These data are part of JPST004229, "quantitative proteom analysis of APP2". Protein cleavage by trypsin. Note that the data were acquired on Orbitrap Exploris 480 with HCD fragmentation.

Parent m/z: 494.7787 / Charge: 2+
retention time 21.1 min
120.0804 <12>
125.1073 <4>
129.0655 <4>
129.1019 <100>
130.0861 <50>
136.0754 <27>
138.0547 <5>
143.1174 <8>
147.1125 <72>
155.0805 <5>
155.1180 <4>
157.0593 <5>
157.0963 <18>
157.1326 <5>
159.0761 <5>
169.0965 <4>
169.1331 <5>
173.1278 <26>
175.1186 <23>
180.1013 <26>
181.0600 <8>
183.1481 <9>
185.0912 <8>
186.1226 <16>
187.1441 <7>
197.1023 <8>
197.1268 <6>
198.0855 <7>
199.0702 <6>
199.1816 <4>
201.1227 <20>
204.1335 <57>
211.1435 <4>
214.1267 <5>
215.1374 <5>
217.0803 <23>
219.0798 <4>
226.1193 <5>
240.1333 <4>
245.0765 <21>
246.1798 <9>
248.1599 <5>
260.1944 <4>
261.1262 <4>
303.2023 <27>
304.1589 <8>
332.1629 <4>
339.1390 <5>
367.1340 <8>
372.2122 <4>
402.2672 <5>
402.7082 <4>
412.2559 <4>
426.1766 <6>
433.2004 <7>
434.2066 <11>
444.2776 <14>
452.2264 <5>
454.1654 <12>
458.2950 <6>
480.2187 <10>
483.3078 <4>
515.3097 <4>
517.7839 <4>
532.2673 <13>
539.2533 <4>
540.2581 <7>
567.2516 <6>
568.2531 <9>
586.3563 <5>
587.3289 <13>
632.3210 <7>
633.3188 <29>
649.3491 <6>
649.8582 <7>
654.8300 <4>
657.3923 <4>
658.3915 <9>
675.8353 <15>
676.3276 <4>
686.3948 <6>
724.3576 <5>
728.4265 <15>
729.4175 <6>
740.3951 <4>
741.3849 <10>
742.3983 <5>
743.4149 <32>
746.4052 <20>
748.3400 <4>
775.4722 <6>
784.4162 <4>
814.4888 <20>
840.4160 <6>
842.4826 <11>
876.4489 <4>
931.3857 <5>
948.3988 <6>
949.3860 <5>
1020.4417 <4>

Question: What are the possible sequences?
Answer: LM(ox)AAAAPTVK, firm

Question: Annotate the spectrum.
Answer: {"y1-H2O": 129.1019, "y1-NH3": 130.0861, "y1": 147.1125, "b2-CH4SO": 197.1268, "y2": 246.1798, "b2": 261.1262, "b3": 332.1629, "y4": 444.2776, "y5": 515.3097, "y6": 586.3563, "y7": 657.3923, "y8": 728.4265}
Another precursor seems to contribute: DELTVEER [z=2] - y1 175.1186, b2 245.0765, y2 304.1589, y3 433.2004, y4 532.2673, y5 633.3188, y6 746.4052